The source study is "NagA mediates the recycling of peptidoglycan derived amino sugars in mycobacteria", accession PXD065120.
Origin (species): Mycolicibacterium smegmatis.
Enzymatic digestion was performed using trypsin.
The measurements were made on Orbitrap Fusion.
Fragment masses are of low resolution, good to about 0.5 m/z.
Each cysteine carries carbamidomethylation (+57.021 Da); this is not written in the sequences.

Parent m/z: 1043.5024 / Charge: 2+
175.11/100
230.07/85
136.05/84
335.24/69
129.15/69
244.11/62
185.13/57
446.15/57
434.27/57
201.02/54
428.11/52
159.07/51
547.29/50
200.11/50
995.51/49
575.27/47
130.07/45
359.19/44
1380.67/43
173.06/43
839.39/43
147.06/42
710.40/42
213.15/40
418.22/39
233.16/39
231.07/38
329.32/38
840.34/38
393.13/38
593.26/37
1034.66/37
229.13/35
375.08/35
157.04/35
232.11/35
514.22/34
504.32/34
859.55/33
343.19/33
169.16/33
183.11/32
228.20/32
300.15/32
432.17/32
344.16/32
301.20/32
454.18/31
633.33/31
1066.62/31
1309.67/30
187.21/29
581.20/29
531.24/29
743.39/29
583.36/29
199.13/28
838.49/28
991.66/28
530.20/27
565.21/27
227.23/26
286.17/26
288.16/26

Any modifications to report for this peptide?
None.

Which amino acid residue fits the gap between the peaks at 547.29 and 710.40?
Observed 163.11, residue mass 163.06, matched to tyrosine (Y).

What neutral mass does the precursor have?
First m/z − 1.00728, then × 2: 2084.990 Da.

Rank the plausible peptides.
  SDDGAFLAENAGVEYLVTSK (prob. 0.99)

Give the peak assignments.
- 147.06: y1
- 335.24: y3
- 434.27: y4
- 547.29: y5
- 710.40: y6
- 839.39: y7
- 995.51: y9
- 1066.62: y10
- 1309.67: y12
- 1380.67: y13
- 375.08: b4
- 446.15: b5
- 593.26: b6
- 530.20: y5-NH3
- 428.11: b5-H2O
- 175.11: a2
- 565.21: a6
- 1034.66: parent-H2O^2
- 136.05: Y immonium

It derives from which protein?
Protein kinase (MSMEI_6424, I7FNL3), residues 93 to 112.